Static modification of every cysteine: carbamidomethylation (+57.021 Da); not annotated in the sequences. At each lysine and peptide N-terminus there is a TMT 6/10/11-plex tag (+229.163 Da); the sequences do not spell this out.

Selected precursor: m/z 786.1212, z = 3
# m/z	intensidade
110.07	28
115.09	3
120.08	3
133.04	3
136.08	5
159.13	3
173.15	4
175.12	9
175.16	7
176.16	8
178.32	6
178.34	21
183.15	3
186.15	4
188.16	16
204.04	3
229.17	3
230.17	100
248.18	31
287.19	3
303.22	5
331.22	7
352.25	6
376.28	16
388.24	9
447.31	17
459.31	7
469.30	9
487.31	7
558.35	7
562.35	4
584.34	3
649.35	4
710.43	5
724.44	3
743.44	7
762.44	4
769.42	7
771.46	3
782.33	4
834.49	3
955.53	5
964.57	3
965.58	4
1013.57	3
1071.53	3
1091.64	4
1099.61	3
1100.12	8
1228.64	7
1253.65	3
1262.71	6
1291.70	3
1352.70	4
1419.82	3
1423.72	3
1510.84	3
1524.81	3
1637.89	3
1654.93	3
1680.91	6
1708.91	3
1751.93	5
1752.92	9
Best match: TGVAVNKPAEFTVDAK + a sodium ion in place of a proton (+21.982 Da) (site open)
P(correct): 0.90
From protein: Filamin-A (FLNA, P21333) | Measured neutral mass: 2355.342 Da
Annotation:
y1	376.28
y2	447.31
y3	562.35
y9	1228.64
y15++	1013.57
b1	331.22
b2	388.24
b3	487.31
b4	558.35
b6	771.46
b14++	955.53
b3-H2O	469.30
a1	303.22
a3	459.31
imm F	120.08
cleaved tag	230.17

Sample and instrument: Biological source: Homo sapiens. Conditions of this sample: material: lower extremity artery. Protein digestion was performed with trypsin. Measured on TripleTOF 5600 (HCD).